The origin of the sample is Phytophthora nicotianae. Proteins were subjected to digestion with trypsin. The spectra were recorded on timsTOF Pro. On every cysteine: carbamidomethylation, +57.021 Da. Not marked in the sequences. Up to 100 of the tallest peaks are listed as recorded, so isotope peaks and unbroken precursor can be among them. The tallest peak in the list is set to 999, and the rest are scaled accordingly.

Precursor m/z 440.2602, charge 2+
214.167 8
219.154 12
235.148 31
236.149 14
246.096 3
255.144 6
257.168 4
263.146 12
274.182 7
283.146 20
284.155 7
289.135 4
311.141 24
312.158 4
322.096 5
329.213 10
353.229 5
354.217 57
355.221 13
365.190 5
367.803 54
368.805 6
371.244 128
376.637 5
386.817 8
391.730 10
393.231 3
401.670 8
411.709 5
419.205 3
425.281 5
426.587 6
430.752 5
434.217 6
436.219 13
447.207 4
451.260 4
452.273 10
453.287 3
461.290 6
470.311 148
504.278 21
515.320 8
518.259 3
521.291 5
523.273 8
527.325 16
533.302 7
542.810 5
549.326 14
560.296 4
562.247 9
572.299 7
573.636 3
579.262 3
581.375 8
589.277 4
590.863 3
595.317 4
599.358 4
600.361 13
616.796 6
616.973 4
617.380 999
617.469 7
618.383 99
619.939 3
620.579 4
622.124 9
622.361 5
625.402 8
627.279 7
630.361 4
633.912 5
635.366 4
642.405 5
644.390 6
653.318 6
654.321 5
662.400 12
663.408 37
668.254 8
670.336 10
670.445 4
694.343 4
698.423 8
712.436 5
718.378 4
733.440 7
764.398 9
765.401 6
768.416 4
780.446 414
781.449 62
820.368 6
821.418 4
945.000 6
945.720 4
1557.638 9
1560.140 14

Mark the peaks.
617.380: y5 | 780.446: y6 | 470.311: y4 | 371.244: y3 | 618.383: y5 isotope | 781.449: y6 isotope | 354.217: y3-NH3 | 235.148: a2 | 311.141: internal-YF | 283.146: internal-YF-CO | 355.221: y3-NH3 isotope | 600.361: y5-NH3 | 274.182: y2 | 353.229: y3-H2O | 453.287: y4-NH3

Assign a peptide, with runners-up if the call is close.
VYFVPVR, probability 99%

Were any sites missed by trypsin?
Zero.

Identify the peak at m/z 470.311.
The signal at m/z 470.311 is annotated y4: the last 4 residues (VPVR), charge 1+.

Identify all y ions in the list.
y2, y3, y4, y5 and y6.